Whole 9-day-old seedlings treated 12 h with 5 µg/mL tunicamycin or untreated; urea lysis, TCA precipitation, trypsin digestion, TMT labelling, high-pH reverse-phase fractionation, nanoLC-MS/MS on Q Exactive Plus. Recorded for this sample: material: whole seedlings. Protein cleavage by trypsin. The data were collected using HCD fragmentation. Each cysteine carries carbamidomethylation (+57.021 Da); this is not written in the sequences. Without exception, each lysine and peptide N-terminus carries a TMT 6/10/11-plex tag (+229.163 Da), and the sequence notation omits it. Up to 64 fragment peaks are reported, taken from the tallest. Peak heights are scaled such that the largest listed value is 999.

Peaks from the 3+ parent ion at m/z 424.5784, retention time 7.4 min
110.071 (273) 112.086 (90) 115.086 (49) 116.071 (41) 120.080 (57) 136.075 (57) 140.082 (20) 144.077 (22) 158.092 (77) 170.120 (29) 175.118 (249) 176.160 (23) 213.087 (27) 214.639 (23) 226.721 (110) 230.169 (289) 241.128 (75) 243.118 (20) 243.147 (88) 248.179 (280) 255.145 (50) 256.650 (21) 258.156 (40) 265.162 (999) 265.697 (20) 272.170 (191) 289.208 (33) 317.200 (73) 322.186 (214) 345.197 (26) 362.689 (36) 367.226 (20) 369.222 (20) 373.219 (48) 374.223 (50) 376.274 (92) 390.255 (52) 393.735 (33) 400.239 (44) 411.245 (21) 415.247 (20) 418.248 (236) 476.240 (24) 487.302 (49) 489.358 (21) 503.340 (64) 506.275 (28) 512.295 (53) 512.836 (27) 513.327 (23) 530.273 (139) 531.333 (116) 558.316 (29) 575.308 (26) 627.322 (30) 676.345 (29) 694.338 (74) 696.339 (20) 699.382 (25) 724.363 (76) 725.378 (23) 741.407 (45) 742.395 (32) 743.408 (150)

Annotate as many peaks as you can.
ion	m/z
y1 +R	175.118
y2 +P	272.170
y3(2+) +R	214.639
y4(2+) +T	265.162
b1 +S	317.200
b2 +T	418.248
b3 +I	531.333
b5 +PD	743.408
y1-NH3	158.092
y2-NH3	255.145
y3-NH3	411.245
y4-NH3	512.295
y4-NH3(2+)	256.650
y5-NH3	627.322
y6-NH3	724.363
y6-NH3(2+)	362.689
b2-H2O	400.239
b3-H2O	513.327
a1	289.208
a2	390.255
a3	503.340
int(PD)	213.087
int(TR)	258.156
imm(R-NH3)	112.086
cleaved tag	230.169
y6-NH3 isotope	725.378

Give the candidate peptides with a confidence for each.
STIPDTRPR, confident, 99%